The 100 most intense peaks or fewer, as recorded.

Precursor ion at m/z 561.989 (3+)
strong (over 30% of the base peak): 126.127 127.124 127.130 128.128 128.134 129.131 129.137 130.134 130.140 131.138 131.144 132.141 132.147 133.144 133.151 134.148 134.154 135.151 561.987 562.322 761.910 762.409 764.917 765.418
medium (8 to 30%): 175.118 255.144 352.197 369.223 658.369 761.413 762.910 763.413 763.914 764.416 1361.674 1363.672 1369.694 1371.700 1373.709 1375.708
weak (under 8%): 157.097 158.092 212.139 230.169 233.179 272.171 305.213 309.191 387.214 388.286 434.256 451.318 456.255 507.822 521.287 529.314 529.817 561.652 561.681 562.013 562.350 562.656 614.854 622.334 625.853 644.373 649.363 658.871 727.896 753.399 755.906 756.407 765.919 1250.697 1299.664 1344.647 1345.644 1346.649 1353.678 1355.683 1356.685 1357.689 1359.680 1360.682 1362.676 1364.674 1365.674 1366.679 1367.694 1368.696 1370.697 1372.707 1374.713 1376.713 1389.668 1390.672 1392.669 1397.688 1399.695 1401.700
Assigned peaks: y1 +R = 175.118 | y2 +P = 272.171 | y3 +P = 369.223 | y4 +S = 456.255 | y9 = 1250.697 | y9(2+) = 625.853 | b1 +(tmtpro)-E = 434.256 | b2 +S = 521.287 | b3 +T = 622.334 | b6(2+) +SSK(tmtpro) = 614.854 | b7(2+) +S = 658.369 | y1-NH3 = 158.092 | y2-NH3 = 255.144 | y3-NH3 = 352.197 | b7-H2O(2+) = 649.363 | parent(3+) = 561.987 | cleaved tag = 305.213 | reporter = 126.127 | reporter = 127.124 | reporter = 127.130 | reporter = 128.128 | reporter = 128.134 | reporter = 129.131 | reporter = 129.137 | reporter = 130.134 | reporter = 130.140 | reporter = 131.138 | reporter = 131.144 | reporter = 132.141 | reporter = 132.147 | reporter = 133.144 | reporter = 133.151 | reporter = 134.148 | reporter = 134.154 | reporter = 135.151 | parent(3+) M+1 = 562.322 | parent(3+) M+2 = 562.656 | b7(2+) M+1 = 658.871
Suggested sequence: (tmtpro)-ESTSSK(tmtpro)SPPR (99%)
Molecular formula: C59[13C]14H124N16[15N]4O24
Calculated monoisotopic mass: 1682.9448 Da
Bonds covered: 7 of 9
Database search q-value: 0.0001
Source protein: General transcription factor II-I (GTF2I, P78347)
Position in protein: 817-826
Observed mass: 1682.945 Da

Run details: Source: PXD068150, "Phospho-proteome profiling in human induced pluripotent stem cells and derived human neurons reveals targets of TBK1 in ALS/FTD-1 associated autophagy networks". Derived from Homo sapiens. The sample: method: TMTpro 18-plex, Orbitrap HCD MS2. Peptides were generated by digestion with trypsin. The fragments were produced by HCD.